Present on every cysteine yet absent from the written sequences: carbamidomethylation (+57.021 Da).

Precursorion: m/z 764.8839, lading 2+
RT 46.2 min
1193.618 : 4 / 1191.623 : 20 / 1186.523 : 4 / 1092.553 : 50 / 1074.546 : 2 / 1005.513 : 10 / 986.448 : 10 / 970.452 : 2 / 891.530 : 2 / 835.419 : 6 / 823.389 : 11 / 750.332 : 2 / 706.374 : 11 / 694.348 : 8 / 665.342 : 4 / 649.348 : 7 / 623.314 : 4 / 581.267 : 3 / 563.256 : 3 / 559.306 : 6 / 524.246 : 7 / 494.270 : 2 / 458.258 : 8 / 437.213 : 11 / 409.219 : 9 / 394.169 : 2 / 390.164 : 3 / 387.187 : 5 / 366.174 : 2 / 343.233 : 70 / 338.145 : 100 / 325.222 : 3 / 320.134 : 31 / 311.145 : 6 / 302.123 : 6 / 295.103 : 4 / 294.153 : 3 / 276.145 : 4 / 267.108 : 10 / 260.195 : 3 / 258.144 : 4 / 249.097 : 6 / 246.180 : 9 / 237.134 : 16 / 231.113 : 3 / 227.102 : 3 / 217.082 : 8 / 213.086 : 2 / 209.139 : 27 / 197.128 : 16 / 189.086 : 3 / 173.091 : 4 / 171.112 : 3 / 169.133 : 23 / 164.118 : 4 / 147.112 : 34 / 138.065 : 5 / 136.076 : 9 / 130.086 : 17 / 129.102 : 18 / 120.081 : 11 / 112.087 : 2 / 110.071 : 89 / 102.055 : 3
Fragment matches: 147.11 = y1, 246.18 = y2, 343.23 = y3, 458.26 = y4, 559.31 = y5, 706.37 = y6, 835.42 = y7, 1005.51 = y9, 1092.55 = y10, 1191.62 = y11, 338.15 = b3, 437.21 = b4, 524.25 = b5, 581.27 = b6, 694.35 = b7, 823.39 = b8, 970.45 = b9, 1186.52 = b11, 129.10 = y1-18, 130.09 = y1-17, 325.22 = y3-18, 1074.55 = y10-18, 320.13 = b3-18, 563.26 = b6-18, 173.09 = a2, 409.22 = a4, 169.13 = internal PV-28, 171.11 = internal GL, 189.09 = internal TD-28, 197.13 = internal PV, 209.14 = internal HV-28, 213.09 = internal DP, 217.08 = internal TD, 237.13 = internal HV, 249.10 = internal EH-18, 258.14 = internal SGL, 267.11 = internal EH, 366.17 = internal EHV, 387.19 = internal SGLE, 102.06 = imm E, 110.07 = imm H, 120.08 = imm F
Best candidate: AEHVSGLEFTDPVK [0.99]
PTMs: none | Molecular formula: C68H105N17O23 | Precursor mass error: -2.4 ppm | Matched intensity: 88% | Bonds covered: 11 of 13 | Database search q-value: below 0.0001 | Order not fixed by the main ion series: A1-H3

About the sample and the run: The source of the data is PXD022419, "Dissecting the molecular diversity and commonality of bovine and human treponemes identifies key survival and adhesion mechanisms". Conditions of this sample: material: cell pellet. The proteins had been digested by trypsin. Spectrometer: Q Exactive.